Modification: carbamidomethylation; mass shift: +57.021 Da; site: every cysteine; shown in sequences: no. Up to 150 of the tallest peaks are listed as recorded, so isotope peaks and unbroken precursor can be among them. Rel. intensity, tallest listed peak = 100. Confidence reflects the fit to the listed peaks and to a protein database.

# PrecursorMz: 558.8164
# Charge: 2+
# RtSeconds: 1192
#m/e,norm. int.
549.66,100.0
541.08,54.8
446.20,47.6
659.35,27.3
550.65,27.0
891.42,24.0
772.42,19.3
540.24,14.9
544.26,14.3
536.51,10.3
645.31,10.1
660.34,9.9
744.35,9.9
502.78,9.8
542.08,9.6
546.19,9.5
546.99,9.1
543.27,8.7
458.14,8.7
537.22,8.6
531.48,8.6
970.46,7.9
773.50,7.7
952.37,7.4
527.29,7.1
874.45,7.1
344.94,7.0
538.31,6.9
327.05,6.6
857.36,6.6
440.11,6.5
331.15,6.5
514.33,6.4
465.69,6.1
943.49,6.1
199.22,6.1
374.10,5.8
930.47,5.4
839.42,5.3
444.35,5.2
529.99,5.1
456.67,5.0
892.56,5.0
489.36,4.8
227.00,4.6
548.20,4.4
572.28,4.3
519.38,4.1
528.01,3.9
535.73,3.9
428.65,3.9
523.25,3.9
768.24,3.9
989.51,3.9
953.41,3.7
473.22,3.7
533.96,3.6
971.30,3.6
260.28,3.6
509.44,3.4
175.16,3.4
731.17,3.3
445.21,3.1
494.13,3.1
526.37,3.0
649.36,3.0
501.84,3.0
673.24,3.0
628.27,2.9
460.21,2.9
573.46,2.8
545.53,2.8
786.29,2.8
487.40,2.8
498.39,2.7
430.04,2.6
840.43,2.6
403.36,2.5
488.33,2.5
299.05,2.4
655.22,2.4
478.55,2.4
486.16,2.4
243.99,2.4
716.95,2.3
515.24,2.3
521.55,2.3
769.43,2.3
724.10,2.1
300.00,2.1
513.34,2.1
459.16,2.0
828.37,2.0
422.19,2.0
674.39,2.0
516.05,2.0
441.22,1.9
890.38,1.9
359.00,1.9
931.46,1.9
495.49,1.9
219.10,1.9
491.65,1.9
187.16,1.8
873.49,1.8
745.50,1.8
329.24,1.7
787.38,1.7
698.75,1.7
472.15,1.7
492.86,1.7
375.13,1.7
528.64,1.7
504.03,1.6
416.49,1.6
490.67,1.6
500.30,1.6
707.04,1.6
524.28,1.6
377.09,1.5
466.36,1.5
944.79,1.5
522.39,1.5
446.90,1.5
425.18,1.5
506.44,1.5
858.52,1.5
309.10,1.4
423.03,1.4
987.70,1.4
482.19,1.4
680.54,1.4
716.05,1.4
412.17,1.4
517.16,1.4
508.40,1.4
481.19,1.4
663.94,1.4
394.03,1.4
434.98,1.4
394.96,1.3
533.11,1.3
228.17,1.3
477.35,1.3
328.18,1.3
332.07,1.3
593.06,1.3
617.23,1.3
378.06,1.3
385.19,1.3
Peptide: ADGTLSQIALK
Confidence in the match: confident, 99%
Modified residues: none
Bonds covered: 9 of 10
Neutral mass: 1115.618 Da
Order taken from the database: A1-D2
Peak labels: 243.99 is b3, 260.28 is y2, 327.05 is b4-H2O, 331.15 is y3, 344.94 is b4, 440.11 is b5-H2O, 441.22 is b5-H2O iso1, 444.35 is y4, 458.14 is b5, 459.16 is b5 iso1, 527.29 is b6-H2O, 549.66 is precursor-H2O++, 572.28 is y5, 645.31 is a7, 655.22 is b7-H2O, 659.35 is y6, 660.34 is y6 iso1, 673.24 is b7, 768.24 is b8-H2O, 772.42 is y7, 773.50 is y7 iso1, 786.29 is b8, 787.38 is b8 iso1, 839.42 is b9-H2O, 857.36 is b9, 858.52 is b9 iso1, 930.47 is y9, 931.46 is y9 iso1, 952.37 is b10-H2O, 970.46 is b10, 971.30 is b10 iso1

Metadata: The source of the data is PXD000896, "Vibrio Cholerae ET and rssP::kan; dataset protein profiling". Material from Vibrio cholerae was analysed. Experimental condition: strain: N16961 (El Tor O1); material: culture supernatant; genotype: wild type; medium: LB broth; fraction: gel segment 10. Proteins were subjected to digestion with trypsin. Which instrument? LTQ Orbitrap Velos. Expect fragment mass errors of up to 0.5 m/z.